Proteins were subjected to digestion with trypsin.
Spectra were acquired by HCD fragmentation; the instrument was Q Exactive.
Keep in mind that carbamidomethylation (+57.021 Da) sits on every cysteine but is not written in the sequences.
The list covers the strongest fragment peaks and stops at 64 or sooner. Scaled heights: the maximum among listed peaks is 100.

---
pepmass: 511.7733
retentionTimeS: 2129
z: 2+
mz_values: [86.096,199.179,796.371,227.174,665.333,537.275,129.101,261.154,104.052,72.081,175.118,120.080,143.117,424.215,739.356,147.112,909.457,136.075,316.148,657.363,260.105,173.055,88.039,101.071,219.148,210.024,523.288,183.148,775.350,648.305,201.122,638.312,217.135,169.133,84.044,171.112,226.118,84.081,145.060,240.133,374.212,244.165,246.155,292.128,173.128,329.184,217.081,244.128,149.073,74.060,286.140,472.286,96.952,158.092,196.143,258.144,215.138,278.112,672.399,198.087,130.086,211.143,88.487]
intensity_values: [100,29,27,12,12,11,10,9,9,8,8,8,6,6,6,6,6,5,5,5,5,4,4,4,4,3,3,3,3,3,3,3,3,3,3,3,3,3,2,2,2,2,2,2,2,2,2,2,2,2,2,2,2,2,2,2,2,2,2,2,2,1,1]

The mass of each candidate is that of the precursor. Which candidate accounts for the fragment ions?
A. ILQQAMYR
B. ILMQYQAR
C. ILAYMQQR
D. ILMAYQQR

Final answer: B, ILMQYQAR.

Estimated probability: 0.99
Identified fragments: immonium Q-NH3 (84.044), immonium L/I (86.096), immonium Q (101.071), immonium M (104.052), immonium Y (136.075), y1-NH3 (158.092), y1 (175.118), a2 (199.179), b2 (227.174), y2 (246.155), internal MQ (260.105), internal QY (292.128), y3 (374.212), y4 (537.275), y5-NH3 (648.305), y5 (665.333), y6 (796.371), y7 (909.457)
Probable second peptide in the scan: DGLTDVYNK (2+), giving y1 (147.112), b2 (173.055), y2 (261.154), b3 (286.140), y3 (424.215), y4 (523.288), y5 (638.312), y6 (739.356)